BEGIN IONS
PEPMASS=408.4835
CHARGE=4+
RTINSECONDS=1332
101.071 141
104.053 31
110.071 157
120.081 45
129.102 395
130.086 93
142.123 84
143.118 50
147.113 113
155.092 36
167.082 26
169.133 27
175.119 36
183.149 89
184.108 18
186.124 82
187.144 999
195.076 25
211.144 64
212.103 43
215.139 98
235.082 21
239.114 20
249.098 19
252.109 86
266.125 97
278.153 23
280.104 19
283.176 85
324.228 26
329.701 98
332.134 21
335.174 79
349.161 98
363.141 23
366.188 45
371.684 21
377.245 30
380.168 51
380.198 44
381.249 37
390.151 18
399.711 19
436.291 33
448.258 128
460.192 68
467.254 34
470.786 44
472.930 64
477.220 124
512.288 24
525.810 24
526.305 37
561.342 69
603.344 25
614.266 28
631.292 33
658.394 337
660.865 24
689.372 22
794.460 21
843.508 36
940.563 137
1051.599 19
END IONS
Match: TIPNHQPGKPLLGMK, 99%
Molecular formula: C73H123N21O19S
Theoretical neutral mass: 1629.9025 Da
Mass error: +1.5 ppm
Cleavages seen: 10 of 14
Protein: Ubiquinone biosynthesis O-methyltransferase, mitochondrial (COQ3, Q9NZJ6)
Protein positions: 135-149
Taxon: Homo sapiens
Neutral mass: 1629.905 Da
Order taken from the database: T1-I2, P3-N4, H5-Q6, G8-K9
Fragment ions: 101.071 -> Q immonium; 104.053 -> M immonium; 110.071 -> H immonium; 129.102 -> y1-H2O; 130.086 -> y1-NH3; 147.113 -> y1; 183.149 -> int IP-CO; 184.108 -> int PN-CO; 186.124 -> int GK; 187.144 -> a2; 211.144 -> int IP; 212.103 -> int PN; 215.139 -> b2; 252.109 -> int NH; 266.125 -> int HQ; 278.153 -> y2; 283.176 -> int PGK; 324.228 -> int PLL; 329.701 -> y6^2; 335.174 -> y3; 349.161 -> int PNH; 380.168 -> int NHQ; 381.249 -> int PLLG; 448.258 -> y4; 470.786 -> y9^2; 472.930 -> y13^3; 477.220 -> int PNHQ; 512.288 -> int PLLGM; 526.305 -> y10-NH3^2; 561.342 -> y5; 603.344 -> y11^2; 631.292 -> int PNHQPG; 658.394 -> y6; 843.508 -> y8; 940.563 -> y9; 1051.599 -> y10-NH3

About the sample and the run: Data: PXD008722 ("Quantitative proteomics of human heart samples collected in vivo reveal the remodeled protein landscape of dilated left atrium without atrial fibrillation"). Species sampled: Homo sapiens. Sample conditions: material: right atrium biopsy; clinical group: mitral valve regurgitation; fraction: 5. Enzymatic digestion was performed using trypsin. MS/MS on Q Exactive, fragmentation by HCD.